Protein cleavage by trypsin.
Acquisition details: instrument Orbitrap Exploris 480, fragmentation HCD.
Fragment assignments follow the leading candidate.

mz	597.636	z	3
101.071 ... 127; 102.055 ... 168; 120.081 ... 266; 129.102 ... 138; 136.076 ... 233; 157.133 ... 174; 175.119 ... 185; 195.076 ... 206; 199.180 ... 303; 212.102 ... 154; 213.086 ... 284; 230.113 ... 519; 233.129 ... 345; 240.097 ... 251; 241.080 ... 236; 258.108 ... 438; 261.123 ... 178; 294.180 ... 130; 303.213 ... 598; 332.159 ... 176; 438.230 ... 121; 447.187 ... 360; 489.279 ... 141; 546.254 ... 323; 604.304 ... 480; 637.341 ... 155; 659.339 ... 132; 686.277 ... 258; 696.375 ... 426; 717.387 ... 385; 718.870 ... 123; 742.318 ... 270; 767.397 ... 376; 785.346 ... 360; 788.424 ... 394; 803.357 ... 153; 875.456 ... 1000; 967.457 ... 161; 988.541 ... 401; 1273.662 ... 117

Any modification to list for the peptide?
No, there is none to report.

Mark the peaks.
175.12 y1 +R
303.21 y2 +K
489.28 y4 +AD
604.30 y5 +D
717.39 y6 +I
788.42 y7 +A
875.46 y8 +S
438.23 y8++
988.54 y9 +I
1273.66 y12 +ADV
637.34 y12++
718.87 y13++ +Y
767.40 y14++ +P
258.11 b2 +QE
803.36 b7
240.10 b2-H2O
241.08 b2-NH3
686.28 b6-H2O
785.35 b7-H2O
101.07 a1
230.11 a2
233.13 internal-PY-CO
261.12 internal-PY
332.16 internal-PYA
447.19 internal-PYAD
546.25 internal-PYADV
659.34 internal-PYADVI
102.06 immonium E
136.08 immonium Y

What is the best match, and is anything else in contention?
QEPYADVISAIDADKR, 99%

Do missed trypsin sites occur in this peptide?
Yes; the enzyme missed 1, after K15.

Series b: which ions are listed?
b2 and b7.

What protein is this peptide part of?
DUF2093 domain-containing protein (RL0909, Q1MKU8, Rhizobium johnstonii), residues 102 to 117; it is shared, with other genes numbering 1.